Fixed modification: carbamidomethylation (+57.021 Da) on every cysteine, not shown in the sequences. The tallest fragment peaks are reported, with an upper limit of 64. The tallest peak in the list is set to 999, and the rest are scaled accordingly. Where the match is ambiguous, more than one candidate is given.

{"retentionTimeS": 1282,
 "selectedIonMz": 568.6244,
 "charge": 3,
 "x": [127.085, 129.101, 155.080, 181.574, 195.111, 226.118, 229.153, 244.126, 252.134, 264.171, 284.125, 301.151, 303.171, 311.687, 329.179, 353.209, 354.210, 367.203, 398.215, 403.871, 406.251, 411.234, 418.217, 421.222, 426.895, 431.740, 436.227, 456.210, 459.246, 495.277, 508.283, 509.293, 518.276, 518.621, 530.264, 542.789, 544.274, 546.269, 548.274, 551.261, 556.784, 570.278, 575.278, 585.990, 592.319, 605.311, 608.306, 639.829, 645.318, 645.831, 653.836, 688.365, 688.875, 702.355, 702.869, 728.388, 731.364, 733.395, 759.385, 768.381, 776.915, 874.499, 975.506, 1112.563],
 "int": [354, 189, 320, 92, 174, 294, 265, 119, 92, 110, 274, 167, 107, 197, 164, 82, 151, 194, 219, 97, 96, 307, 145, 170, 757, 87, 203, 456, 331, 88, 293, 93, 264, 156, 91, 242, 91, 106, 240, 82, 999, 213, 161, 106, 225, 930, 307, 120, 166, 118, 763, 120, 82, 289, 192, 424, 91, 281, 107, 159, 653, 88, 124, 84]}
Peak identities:
301.151  y_3+
592.319  y_6+
354.210  b_3+
411.234  b_4+
508.283  b_5+
303.171  b_6++
733.395  b_7+
367.203  b_7++
975.506  b_10+
1112.563  b_11+
556.784  b_11++
605.311  b_12++
653.836  b_13++
702.355  b_14++
284.125  y_3-NH3+
575.278  y_6-NH3+
548.274  b_11-NH3++
645.318  b_13-NH3++
252.134  int(GPP)
Proposed peptides:
* KPQGPPQQGGHPPPPQG (99%)
PTMs: none | Formula: C75H114N24O22 | Monoisotopic mass: 1702.8540 Da | Precursor mass error: -1.5 ppm | Explained intensity: 40% | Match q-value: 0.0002 | Source protein: Salivary acidic proline-rich phosphoprotein 1/2 (PRH1, P02810) | Observed mass: 1702.851 Da

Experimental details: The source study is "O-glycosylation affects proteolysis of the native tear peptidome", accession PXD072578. The analysed material came from Homo sapiens. Endogenous (native) tear fluid peptides were profiled to characterise circulating O-glycopeptides and how O-glycan proximity affects proteolytic cleavage. Tear fluid from two individual donors and one pooled sample was analysed label-free without enzymatic digestion. Recorded for this sample: material: tear fluid; extract: endogenous peptides (10 kDa filtrate). Which protease was used? None; the peptides were measured undigested. MS/MS on Orbitrap Eclipse, fragmentation by HCD.